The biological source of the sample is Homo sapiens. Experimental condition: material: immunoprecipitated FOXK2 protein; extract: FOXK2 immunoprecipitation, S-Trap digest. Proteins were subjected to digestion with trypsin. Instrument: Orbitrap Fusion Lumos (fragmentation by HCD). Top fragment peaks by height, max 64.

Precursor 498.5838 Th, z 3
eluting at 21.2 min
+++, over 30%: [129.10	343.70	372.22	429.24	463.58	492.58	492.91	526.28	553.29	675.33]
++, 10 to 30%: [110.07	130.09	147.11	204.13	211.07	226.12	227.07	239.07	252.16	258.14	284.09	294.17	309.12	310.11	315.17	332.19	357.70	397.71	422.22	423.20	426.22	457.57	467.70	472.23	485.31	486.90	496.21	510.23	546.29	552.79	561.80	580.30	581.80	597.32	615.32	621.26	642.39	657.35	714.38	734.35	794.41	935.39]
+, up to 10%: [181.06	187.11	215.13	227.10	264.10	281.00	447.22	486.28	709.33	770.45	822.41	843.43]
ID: unassigned
Precursor neutral mass: 1492.730 Da